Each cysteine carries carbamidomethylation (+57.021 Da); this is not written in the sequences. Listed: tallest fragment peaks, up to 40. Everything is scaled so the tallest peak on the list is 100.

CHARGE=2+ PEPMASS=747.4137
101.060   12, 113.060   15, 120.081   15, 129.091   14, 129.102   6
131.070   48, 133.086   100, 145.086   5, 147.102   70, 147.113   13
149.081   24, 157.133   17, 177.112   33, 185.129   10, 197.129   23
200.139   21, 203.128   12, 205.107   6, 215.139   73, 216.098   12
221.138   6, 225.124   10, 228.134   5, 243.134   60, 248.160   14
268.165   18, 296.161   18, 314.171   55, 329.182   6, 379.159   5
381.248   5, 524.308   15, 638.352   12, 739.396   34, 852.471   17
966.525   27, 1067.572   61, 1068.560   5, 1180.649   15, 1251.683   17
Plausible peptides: {"ELAITNLTNYLTK": "99%"}
Calculated mass: 1492.8137 Da; Observed mass: 1492.813 Da; Order not fixed by the main ion series: E1-L2, N6-L7, Y10-L11
Annotated peaks: 215.139 a2, 1067.572 y9, 243.134 b2, 314.171 b3, 739.396 y6, 966.525 y8, 200.139 int NL-CO, 296.161 b3-H2O, 157.133 int LA-CO, 1251.683 y11, 1180.649 y10, 524.308 y4, 248.160 y2, 147.113 y1, 216.098 int TN, 638.352 y5, 185.129 int LA, 225.124 b2-H2O, 329.182 int ITN, 129.102 y1-H2O, 228.134 int NL, 379.159 int TNY

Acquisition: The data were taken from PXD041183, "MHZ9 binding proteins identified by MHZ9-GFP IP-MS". Species of origin: Oryza sativa. Sample conditions: material: etiolated seedlings; treatment: ethylene; dose: 10 μL/L; time: 8 h ethylene, 2-day-old seedlings; extract: GFP-Trap immunoprecipitation. Protease used: trypsin. Tandem mass spectra were obtained on Q Exactive.